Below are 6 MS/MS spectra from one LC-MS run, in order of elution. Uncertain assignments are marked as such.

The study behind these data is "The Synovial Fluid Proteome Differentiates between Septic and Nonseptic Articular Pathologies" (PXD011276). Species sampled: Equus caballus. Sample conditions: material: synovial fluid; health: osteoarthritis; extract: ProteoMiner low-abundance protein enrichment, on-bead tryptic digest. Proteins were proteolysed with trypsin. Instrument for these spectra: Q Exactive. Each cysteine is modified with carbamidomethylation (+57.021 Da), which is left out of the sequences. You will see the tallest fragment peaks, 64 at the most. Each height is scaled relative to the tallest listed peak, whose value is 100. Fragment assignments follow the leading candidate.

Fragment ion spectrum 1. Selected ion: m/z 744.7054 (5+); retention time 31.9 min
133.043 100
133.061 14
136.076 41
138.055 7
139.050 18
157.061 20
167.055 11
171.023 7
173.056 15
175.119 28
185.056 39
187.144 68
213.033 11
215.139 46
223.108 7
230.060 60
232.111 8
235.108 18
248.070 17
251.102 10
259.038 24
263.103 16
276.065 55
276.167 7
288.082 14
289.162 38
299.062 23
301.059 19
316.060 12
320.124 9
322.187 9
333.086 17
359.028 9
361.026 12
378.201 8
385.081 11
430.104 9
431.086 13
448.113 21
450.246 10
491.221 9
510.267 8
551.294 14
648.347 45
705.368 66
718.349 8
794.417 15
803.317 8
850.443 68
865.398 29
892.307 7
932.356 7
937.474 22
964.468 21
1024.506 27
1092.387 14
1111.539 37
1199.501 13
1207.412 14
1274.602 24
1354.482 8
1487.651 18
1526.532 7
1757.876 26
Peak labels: a1 at 133.043, y1 at 175.119, a2 at 248.070, b2 at 276.065, int. DGD at 288.082, int. GDF at 320.124, y2 at 322.187, b3 at 333.086, b4-H2O at 430.104, b4 at 448.113, y3 at 450.246, y4 at 551.294, y5 at 648.347, y6 at 705.368, y7 at 865.398, y8 at 964.468, y15 at 1757.876
Candidates, best first:
  CDGDFDCEDRTDEADCPAKRPEDVCGPTQFR isolated at M+1 (confidence 90%)
Bond coverage: 12 of 30

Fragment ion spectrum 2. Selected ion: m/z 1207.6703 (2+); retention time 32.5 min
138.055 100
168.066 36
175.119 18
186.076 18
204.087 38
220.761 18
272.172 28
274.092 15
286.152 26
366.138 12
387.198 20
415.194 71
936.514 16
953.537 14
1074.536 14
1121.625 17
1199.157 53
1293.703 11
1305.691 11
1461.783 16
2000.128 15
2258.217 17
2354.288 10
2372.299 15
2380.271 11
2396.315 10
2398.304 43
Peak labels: y1 at 175.119, y2 at 272.172, b2 at 286.152, a3 at 387.198, b3 at 415.194, b8-NH3 at 936.514, b8 at 953.537, b10 at 1121.625, parent-NH3^2+ at 1199.157, y12 at 1293.703, y14 at 1461.783, y19 at 2000.128, y21 at 2258.217
Candidates, best first:
  REEPLSLKPAPPPISGPGYRPR (confidence 90%)
Bond coverage: 7 of 21

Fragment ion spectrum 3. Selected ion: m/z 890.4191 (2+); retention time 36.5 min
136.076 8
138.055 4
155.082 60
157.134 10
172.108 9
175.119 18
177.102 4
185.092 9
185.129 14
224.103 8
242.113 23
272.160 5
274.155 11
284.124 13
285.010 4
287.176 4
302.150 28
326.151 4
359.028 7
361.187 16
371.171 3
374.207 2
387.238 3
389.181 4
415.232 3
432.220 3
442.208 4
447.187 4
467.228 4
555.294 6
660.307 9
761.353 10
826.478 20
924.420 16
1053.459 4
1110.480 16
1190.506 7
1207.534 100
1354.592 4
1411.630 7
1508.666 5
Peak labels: imm(Y) at 136.076, int. PG at 155.082, a2 at 157.134, y1 at 175.119, int. SP at 185.092, b2 at 185.129, int. SPG-H2O at 224.103, int. SPG at 242.113, b3 at 272.160, int. PGE at 284.124, int. PGF at 302.150, int. SPGF at 389.181, y3 at 432.220, int. PGEY at 447.187, b6-H2O at 555.294, y5 at 660.307, y6 at 761.353, y7 at 924.420, y8 at 1053.459, y9 at 1110.480, y10-NH3 at 1190.506, y10 at 1207.534, y11 at 1354.592, y12 at 1411.630, y13 at 1508.666
Candidates, best first:
  LASPGFPGEYTNNQER (confidence 75%)

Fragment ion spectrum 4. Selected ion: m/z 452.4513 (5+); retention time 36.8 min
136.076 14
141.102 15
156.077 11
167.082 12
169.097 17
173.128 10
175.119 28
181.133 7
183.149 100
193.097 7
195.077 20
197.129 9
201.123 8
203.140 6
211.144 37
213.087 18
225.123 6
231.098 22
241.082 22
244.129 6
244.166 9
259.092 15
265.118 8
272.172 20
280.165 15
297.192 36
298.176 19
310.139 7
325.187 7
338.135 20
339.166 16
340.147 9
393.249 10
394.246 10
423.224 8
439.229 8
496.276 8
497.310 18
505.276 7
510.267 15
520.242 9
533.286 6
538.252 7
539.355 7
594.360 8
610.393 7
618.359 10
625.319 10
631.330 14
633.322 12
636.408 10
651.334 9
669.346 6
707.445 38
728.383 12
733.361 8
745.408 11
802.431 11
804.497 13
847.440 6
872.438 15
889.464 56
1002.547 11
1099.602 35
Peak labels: imm(Y) at 136.076, y1 at 175.119, a2 at 231.098, b2-H2O at 241.082, b2 at 259.092, y2 at 272.172, int. PLS-H2O at 280.165, int. KPA at 297.192, int. PLS at 298.176, b3-H2O at 338.135, int. KPAP at 394.246, b5-H2O at 538.252, int. PLSLK at 539.355, y5-NH3 at 631.330, int. PLSLKP at 636.408, b6-H2O at 651.334, b6 at 669.346, y6-NH3 at 728.383, y6 at 745.408, y7 at 802.431, y8-NH3 at 872.438, y8 at 889.464, y9 at 1002.547, y10 at 1099.602
Candidates, best first:
  EEPLSLKPAPPPISGPGYRPR (confidence 90%)
Bond coverage: 9 of 20

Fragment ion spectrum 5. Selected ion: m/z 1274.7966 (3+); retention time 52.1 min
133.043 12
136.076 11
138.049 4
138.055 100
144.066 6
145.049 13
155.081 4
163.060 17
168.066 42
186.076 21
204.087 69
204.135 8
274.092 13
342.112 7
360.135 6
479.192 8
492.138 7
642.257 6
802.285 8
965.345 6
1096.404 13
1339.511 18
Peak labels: imm(C(cam)) at 133.043, imm(Y) at 136.076, y2 at 204.135, y4 at 479.192, b4 at 492.138, y5 at 642.257, y6 at 802.285, y7 at 965.345, y11 at 1339.511
Candidates, best first:
  SCEDVDECSENM[Oxidation]CAQLCVN[Deamidated]YPGGYYCYCDGK isolated at M+2 (confidence 20%)
  SCEDVDECSEN[Deamidated]M[Oxidation]CAQLCVNYPGGYYCYCDGK isolated at M+2 (confidence 20%)
  SCEDVDECSENM[Oxidation]CAQLCVNYPGGYYCYCDGK isolated at M+3 (confidence 10%)
  SCEDVDECSENM[Oxidation]CAQ[Deamidated]LCVNYPGGYYCYCDGK isolated at M+2 (confidence 5%)
Deamidation and a 13C precursor both add about 1 Da.

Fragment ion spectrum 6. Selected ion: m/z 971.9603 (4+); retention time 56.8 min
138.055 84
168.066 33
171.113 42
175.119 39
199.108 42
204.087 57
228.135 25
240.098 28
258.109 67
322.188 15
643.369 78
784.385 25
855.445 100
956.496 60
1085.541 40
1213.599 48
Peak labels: a2 at 171.113, y1 at 175.119, b2 at 199.108, int. VQ at 228.135, int. QE-H2O at 240.098, int. QE at 258.109, y2 at 322.188, y5 at 643.369, b7 at 784.385, y7 at 855.445, y8 at 956.496, y9 at 1085.541, y10 at 1213.599
Candidates, best first:
  TPSQEQLLAAAMAAARGEDEDEASEVQETPDHAIFR isolated at M+1 (confidence 90%)
Bond coverage: 9 of 35